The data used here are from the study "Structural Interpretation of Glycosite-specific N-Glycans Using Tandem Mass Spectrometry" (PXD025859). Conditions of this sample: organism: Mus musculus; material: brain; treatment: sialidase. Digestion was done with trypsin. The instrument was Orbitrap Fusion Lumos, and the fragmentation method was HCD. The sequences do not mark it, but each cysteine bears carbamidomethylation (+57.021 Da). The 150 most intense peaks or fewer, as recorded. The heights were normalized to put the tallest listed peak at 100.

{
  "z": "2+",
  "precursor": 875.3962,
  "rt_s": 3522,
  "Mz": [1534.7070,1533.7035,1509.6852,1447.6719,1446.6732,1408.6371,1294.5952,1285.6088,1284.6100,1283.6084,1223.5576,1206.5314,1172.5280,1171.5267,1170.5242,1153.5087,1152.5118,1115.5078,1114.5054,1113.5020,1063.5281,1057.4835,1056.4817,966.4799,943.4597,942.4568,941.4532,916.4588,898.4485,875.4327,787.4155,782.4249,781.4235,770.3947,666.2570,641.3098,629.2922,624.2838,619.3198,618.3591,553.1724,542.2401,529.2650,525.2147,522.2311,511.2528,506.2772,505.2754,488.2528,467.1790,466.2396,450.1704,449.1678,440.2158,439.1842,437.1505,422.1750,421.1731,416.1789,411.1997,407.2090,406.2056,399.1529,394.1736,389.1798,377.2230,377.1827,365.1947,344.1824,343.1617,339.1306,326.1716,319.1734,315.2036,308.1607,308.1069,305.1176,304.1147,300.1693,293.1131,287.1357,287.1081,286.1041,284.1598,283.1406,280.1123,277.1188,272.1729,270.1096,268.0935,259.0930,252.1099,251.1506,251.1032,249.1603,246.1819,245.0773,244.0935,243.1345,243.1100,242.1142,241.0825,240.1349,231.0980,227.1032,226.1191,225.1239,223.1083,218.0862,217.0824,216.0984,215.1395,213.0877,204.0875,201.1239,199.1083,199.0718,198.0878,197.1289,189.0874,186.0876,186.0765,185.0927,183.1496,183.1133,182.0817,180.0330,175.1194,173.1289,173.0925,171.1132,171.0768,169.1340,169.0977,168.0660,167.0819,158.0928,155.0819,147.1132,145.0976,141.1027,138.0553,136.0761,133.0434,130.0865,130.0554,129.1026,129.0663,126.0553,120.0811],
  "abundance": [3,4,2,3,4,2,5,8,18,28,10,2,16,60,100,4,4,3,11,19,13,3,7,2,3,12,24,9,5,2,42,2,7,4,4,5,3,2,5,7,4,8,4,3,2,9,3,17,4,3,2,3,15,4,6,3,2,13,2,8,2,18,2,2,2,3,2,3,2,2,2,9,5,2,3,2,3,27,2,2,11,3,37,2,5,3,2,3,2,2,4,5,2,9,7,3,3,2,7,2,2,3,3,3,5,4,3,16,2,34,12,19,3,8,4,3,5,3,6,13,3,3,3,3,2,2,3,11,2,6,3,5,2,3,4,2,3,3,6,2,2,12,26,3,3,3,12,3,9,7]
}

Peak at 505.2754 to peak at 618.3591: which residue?
Observed difference: 113.0837. Matching residue: leucine or isoleucine (L/I). Residue mass: 113.0841.

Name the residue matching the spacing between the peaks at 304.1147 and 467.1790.
Observed difference: 163.0643. Matching residue: tyrosine (Y). Residue mass: 163.0633.

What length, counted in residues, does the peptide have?
It has 16 residues.

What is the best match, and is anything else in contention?
SESYIGGDCYIVSGSR
Chance of being right: 99%
Other possibilities: none

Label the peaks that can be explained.
y11 = 1170.5242; y11 isotope = 1171.5267; b3-H2O = 286.1041; b2 = 217.0824; y12 = 1283.6084; b3 = 304.1147; imm. Y = 136.0761; y8 = 941.4532; y10 = 1113.5020; y4 = 406.2056; y12 isotope = 1284.6100; y5 = 505.2754; y11 2nd isotope = 1172.5280; SY-CO internal = 223.1083; b4-H2O = 449.1678; a2 = 189.0874; y8 isotope = 942.4568; y1 = 175.1194; y10 isotope = 1114.5054; SY internal = 251.1032; y12 2nd isotope = 1285.6088; y6 = 618.3591; y9 = 1056.4817; y7 = 781.4235; a4 = 439.1842; b2-H2O = 199.0718; y3 = 319.1734; y11-H2O isotope = 1153.5087; y11-H2O = 1152.5118; y14 = 1533.7035; y5-NH3 = 488.2528; y13 = 1446.6732; y10 2nd isotope = 1115.5078; b3-H2O isotope = 287.1081; b4-H2O isotope = 450.1704; imm. C(cam) = 133.0434; y9 isotope = 1057.4835; y1-NH3 = 158.0928; y5 isotope = 506.2772; y13 isotope = 1447.6719; b4 = 467.1790; y14 isotope = 1534.7070; b3 isotope = 305.1176; IG internal = 171.1132; y8 2nd isotope = 943.4597; y4 isotope = 407.2090; b2 isotope = 218.0862; y4-NH3 = 389.1798; y7 isotope = 782.4249; IGGD internal = 343.1617

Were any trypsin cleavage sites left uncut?
The peptide contains none.

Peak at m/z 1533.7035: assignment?
The peak at m/z 1533.7035 comes from y14, that is, the last 14 residues (SYIGGDCYIVSGSR), charge 1+.

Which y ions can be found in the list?
y1, y3, y4, y5, y6, y7, y8, y9, y10, y11, y12, y13 and y14.

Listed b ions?
b2, b3 and b4.